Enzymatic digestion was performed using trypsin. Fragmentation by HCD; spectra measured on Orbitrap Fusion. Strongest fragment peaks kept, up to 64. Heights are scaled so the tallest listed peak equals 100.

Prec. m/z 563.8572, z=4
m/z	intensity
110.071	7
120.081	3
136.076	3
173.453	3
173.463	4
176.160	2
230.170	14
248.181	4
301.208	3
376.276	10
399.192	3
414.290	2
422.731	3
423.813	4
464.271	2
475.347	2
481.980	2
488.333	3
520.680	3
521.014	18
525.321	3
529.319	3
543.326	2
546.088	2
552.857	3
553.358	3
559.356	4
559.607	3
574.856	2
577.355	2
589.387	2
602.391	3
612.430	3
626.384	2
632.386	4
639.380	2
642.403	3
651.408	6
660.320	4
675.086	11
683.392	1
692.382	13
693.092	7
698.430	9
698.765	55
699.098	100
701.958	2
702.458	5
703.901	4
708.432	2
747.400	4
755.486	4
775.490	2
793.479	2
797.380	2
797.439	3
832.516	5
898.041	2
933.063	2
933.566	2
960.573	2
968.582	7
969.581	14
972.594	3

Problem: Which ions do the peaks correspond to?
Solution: 376.276 = y1 +K(tmt); 423.813 = y3^2 +LK(tmt); 488.333 = y4^2 +E; 552.857 = y5^2 +E; 602.391 = y6^2 +V; 521.014 = y7^3 +K(tmt); 559.356 = y8^3 +N(deam); 651.408 = y10^3 +YI; 301.208 = b1 +(tmt)-A; 464.271 = b2 +Y; 577.355 = b3 +I; 692.382 = b4 +N(deam); 525.321 = b5^2 +K(tmt); 574.856 = b6^2 +V; 639.380 = b7^2 +E; 703.901 = b8^2 +E; 626.384 = b10^3 +LK(tmt); 136.076 = imm Y; 230.170 = cleaved tag; 553.358 = y5^2 M+1

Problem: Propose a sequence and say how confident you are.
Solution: (tmt)-AYIN(deam)K(tmt)VEELK(tmt)K(tmt) (0.99)

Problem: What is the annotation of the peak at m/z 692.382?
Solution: That's b4 at m/z 692.382, in other words the first 4 residues (AYIN), charge 1+.

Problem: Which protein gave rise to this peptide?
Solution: Acyl-CoA-binding protein (DBI, P07108), residues 73 to 83.

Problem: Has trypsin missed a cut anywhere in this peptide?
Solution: Missed cleavages: 2; C-terminal to K5 and K10.

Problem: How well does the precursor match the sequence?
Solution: The expected m/z is 563.8564, making the error +1.5 ppm.